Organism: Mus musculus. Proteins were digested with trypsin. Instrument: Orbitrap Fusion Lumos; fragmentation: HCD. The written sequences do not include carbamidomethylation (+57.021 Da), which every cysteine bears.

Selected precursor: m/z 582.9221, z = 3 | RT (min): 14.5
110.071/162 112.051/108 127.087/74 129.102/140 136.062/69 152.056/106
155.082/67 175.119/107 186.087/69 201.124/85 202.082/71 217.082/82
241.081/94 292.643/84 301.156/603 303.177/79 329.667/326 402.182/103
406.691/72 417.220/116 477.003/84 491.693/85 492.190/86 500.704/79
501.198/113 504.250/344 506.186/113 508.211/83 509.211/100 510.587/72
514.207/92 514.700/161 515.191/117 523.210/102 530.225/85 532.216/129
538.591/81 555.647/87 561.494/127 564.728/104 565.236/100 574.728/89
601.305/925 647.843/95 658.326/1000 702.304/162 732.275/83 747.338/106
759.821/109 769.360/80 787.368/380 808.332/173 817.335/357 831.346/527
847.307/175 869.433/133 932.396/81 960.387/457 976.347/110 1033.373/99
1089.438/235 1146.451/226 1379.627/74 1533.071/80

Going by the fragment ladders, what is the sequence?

Precursor at m/z 582.9221 and 3+, hence neutral mass 1745.744 Da.

y ladder, starting at 19.018 for water plus a proton, read from the C-terminus:
y1 175.119: +156.101 = R
y2 303.177: +128.058 = Q
y3 417.220: +114.043 = N
y4 504.250: +87.030 = S
y5 601.305: +97.055 = P
y6 658.326: +57.021 = G
y7 787.368: +129.042 = E
Last y -> MH+ (whole peptide): 959.38 = an unassigned stretch

b series read N-terminus first; origin at a proton (1.007):
b 702.304: +701.297 = an unassigned stretch
b 831.346: +129.042 = E
b 960.387: +129.041 = E
b 1089.438: +129.051 = E
b 1146.451: +57.013 = G

These steps get as far as [701.297 Da]EEEGPSNQR, leaving the gaps open.

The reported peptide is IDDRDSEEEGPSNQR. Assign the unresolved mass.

Gap 701.297 -> IDDRDS (701.298)
Peptide mass: 1745.745 Da (calculated).

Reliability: 99%
Fragment assignments: 658.33 [y6], 601.31 [y5], 301.16 [y5^2+], 831.35 [b7], 960.39 [b8], 787.37 [y7], 817.34 [y14^2+], 504.25 [y4], 329.67 [y6^2+], 1089.44 [b9], 1146.45 [b10], 808.33 [y14-H2O^2+], 702.30 [b6], 417.22 [y3], 759.82 [y13^2+], 175.12 [y1], 564.73 [b10-H2O^2+], 201.12 [a2], 292.64 [y5-NH3^2+], 217.08 [internal-SE], 932.40 [a8], 769.36 [y7-H2O], 303.18 [y2], 127.09 [internal-GP-CO], 202.08 [internal-SN], 155.08 [internal-GP]